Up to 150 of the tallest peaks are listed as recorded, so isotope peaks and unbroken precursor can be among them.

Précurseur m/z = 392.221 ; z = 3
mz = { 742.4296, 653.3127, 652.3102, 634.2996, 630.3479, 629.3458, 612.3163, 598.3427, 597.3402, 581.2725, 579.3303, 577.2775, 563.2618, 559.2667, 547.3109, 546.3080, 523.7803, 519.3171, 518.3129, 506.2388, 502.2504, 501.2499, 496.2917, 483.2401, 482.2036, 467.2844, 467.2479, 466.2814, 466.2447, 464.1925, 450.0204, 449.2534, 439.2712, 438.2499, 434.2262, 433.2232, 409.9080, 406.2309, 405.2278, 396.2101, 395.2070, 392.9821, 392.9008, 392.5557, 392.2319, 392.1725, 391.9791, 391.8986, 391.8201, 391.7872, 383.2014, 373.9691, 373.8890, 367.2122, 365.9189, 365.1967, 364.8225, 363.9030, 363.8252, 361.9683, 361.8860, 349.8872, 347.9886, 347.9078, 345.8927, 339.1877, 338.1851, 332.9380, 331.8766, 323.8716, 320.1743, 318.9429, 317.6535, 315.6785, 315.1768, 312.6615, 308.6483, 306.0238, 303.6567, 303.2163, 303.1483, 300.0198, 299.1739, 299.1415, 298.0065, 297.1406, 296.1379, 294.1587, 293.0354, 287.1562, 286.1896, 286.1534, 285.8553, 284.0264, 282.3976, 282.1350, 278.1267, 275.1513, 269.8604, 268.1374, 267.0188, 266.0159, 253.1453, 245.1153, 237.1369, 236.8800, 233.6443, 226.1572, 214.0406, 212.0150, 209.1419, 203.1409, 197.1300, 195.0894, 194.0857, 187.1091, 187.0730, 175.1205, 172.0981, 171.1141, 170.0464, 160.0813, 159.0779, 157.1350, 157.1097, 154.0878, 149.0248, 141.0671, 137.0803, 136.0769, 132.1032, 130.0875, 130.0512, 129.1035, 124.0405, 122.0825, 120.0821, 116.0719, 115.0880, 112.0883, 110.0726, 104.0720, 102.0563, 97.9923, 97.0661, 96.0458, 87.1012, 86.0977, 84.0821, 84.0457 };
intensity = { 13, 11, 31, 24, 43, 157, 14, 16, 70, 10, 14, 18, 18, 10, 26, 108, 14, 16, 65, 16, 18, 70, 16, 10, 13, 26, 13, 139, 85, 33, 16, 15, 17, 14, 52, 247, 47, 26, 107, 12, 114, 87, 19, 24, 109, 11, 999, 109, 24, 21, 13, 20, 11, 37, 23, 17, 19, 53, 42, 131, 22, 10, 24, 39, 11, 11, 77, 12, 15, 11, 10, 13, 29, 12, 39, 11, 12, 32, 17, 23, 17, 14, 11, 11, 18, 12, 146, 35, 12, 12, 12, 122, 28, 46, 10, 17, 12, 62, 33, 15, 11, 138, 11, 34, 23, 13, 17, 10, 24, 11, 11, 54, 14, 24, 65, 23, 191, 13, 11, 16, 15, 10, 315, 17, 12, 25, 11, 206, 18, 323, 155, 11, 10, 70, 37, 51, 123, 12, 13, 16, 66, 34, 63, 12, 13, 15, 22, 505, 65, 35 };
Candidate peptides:
- REFLYYRK [firm]
Theoretical neutral mass: 1173.6295 Da
Intensity explained: 33%
From protein: SURP and G-patch domain-containing protein 1 (SUGP1, Q8IWZ8)
Residues: 229-236
Protein's organism: Homo sapiens
Order taken from the database: R1-E2, R7-K8
Explained peaks: 86.10 L/I immonium, 136.08 Y immonium, 433.22 b3, 629.35 y4, 466.28 y3, 120.08 F immonium, 286.15 b2, 546.31 b4, 405.23 a3, 129.10 y1-18, 84.08 K-17 immonium, 518.31 a4, 102.06 E immonium, 434.23 b3 13C, 630.35 y4 13C, 315.18 y4^2+, 84.05 E-18 immonium, 547.31 b4 13C, 467.28 y3 13C, 406.23 a3 13C, 303.22 y2, 87.10 L/I immonium 13C, 137.08 Y immonium 13C, 233.64 y3^2+, 519.32 a4 13C, 112.09 R-17 immonium, 449.25 y3-17, 612.32 y4-17, 742.43 y5, 315.68 y4^2+ 13C, 287.16 b2 13C, 130.09 y1-17, 483.24 internal YYR

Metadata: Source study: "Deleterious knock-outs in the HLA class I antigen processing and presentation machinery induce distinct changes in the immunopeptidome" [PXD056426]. Taxon: Homo sapiens. Sample details: strain: HAP1; material: cultured cells; extract: HLA class I immunopeptides (W6/32 immunoprecipitation). The analysis was done without digesting the sample with a protease. Instrument: Q Exactive HF; fragmentation: HCD.